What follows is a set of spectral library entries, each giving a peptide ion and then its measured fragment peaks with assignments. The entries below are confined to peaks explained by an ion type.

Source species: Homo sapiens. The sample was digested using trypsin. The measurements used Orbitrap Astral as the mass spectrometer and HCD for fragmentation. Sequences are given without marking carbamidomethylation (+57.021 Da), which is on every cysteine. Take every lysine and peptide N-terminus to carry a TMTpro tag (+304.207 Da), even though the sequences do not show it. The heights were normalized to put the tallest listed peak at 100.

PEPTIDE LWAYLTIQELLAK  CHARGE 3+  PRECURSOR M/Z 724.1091
'136.075': 87 (Y immonium); '418.295': 21 (b(1)); '451.322': 78 (y(1)); '522.354': 24 (y(2))
'604.378': 11 (b(2)); '635.438': 13 (y(3)); '675.416': 100 (b(3)); '838.482': 48 (b(4))
'951.563': 34 (b(5)); '1005.632': 43 (y(6)); '1034.607': 50 (b(6)-H2O); '1052.620': 63 (b(6))
'1147.674': 32 (b(7)-H2O); '1148.685': 35 (b(7)-H2O iso1)
Match probability: 0.99

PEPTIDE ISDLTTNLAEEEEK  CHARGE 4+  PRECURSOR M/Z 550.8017
'418.299': 8 (b(1)); '451.320': 99 (y(1)); '562.350': 10 (y(2)-H2O); '620.356': 100 (b(3))
'733.441': 27 (b(4)); '782.410': 62 (y(11)-NH3²⁺); '834.485': 23 (b(5)); '967.491': 15 (y(5))
Match probability: 0.99

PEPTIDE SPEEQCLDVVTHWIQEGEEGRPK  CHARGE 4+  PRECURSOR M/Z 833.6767
'110.071': 91 (H immonium); '305.214': 15 (cleaved tag); '389.149': 33 (int CLD); '392.245': 36 (b(1))
'445.770': 26 (y(5)²⁺); '488.215': 19 (int CLDV); '548.372': 27 (y(2)); '603.329': 25 (y(8)²⁺)
'624.327': 17 (y(13)³⁺); '658.837': 19 (y(9)-NH3²⁺); '667.361': 23 (y(9)²⁺); '690.371': 26 (y(15)³⁺)
'714.896': 18 (y(10)-H2O²⁺); '723.894': 16 (y(10)²⁺); '729.377': 13 (b(4)-H2O); '747.382': 32 (b(4))
'816.933': 100 (y(11)²⁺); '841.408': 19 (b(12)-H2O²⁺); '875.444': 67 (b(5)); '876.958': 18 (y(12)-NH3²⁺)
'885.467': 19 (y(12)²⁺); '935.988': 63 (y(13)²⁺); '1076.608': 15 (y(7)); '1263.586': 34 (b(8))
'1333.693': 28 (y(9)); '1446.798': 25 (y(10)); '1632.859': 20 (y(11))
Match probability: 0.99

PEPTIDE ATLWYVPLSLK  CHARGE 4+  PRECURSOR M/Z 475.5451
'136.075': 51 (Y immonium); '159.091': 37 (W immonium); '173.129': 4 (int LS-CO); '183.149': 19 (int PL-CO)
'201.124': 3 (int LS); '211.143': 19 (int PL); '235.143': 9 (int YV-CO); '263.138': 4 (int YV)
'280.164': 23 (int PLS-H2O); '298.176': 17 (int PLS); '305.213': 4 (cleaved tag); '322.153': 8 (int WY-CO)
'348.254': 5 (a(1)); '350.149': 11 (int WY); '376.253': 18 (b(1)); '422.285': 11 (y(5)-H2O²⁺)
'431.290': 33 (y(5)²⁺); '449.216': 7 (int WYV); '451.318': 100 (y(1)); '459.286': 21 (b(2)-H2O)
'477.298': 35 (b(2)); '480.830': 5 (y(6)²⁺); '562.386': 9 (a(3)); '564.407': 10 (y(2))
'590.383': 37 (b(3)); '651.437': 28 (y(3)); '655.395': 6 (y(8)²⁺); '764.520': 5 (y(4))
'776.462': 52 (b(4)); '843.555': 4 (y(5)-H2O); '861.569': 14 (y(5)); '939.536': 18 (b(5))
'1038.598': 28 (b(6))
Match probability: 0.99